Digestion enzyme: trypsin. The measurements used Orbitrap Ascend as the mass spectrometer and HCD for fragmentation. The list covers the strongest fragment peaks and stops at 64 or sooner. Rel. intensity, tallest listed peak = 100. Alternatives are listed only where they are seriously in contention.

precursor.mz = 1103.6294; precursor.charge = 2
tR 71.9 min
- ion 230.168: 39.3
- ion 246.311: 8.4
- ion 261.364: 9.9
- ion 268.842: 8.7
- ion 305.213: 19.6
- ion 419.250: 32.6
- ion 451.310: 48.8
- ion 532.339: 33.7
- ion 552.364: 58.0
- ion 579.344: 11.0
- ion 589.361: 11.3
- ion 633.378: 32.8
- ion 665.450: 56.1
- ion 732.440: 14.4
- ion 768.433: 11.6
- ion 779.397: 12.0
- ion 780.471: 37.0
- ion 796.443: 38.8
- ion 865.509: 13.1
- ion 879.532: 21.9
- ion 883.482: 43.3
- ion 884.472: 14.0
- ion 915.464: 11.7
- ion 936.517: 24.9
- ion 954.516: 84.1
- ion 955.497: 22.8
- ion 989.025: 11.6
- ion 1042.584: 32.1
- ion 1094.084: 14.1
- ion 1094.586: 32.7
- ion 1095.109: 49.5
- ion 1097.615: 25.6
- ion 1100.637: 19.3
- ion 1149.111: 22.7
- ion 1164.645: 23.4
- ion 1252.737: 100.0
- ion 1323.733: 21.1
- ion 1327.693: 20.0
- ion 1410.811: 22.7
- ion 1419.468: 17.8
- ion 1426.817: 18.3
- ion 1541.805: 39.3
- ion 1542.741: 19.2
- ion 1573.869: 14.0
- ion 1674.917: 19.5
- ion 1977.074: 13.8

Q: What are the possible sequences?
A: {"(tmtpro)-NLTYSAPLYVDITK(tmtpro)": "very strong"}

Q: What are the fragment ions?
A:
whole tag 305.213
b(1) 419.250
y(1) 451.310
b(2) 532.339
y(2) 552.364
b(3) 633.378
y(3) 665.450
y(4) 780.471
b(4) 796.443
y(5) 879.532
b(5) 883.482
b(6)-H2O 936.517
b(6) 954.516
y(6) 1042.584
precursor-NH3 2+ 1095.109
b(8) 1164.645
y(8) 1252.737
b(9) 1327.693
y(10) 1410.811
b(11) 1541.805
y(11) 1573.869
y(12) 1674.917